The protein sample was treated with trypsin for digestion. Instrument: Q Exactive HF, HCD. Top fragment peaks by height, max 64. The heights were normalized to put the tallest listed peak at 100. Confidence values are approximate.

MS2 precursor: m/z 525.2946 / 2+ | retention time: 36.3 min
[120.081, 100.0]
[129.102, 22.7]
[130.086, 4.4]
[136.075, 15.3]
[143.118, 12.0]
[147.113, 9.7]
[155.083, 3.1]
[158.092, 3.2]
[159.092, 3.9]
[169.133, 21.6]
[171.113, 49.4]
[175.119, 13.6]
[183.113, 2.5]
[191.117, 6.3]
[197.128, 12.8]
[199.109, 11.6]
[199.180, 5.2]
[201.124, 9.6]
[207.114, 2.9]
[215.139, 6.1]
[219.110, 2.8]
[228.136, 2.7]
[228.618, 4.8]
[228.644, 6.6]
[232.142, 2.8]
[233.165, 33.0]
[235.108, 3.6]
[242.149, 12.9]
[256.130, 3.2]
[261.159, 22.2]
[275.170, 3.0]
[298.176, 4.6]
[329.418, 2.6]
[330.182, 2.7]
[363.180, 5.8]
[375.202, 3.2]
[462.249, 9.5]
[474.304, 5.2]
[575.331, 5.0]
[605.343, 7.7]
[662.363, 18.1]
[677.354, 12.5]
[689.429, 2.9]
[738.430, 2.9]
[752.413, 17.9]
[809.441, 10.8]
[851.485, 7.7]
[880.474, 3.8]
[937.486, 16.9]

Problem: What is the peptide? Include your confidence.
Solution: TPVFMSLVR
Est. probability: 0.99
Not ruled out: none in contention

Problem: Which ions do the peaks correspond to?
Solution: {"120.081": "imm. F", "158.092": "y1-NH3", "171.113": "a2", "175.119": "y1", "199.109": "b2", "298.176": "b3", "474.304": "y4", "605.343": "y5", "752.413": "y6", "851.485": "y7"}

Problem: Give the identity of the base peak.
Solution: m/z 120.081 is labelled imm. F, which refers to the immonium ion of phenylalanine.

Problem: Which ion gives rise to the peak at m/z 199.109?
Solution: Peak m/z 199.109 -> b2: the first 2 residues (TP), charge 1+.

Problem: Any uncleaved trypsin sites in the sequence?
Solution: The peptide contains none.

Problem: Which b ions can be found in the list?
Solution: b2 and b3.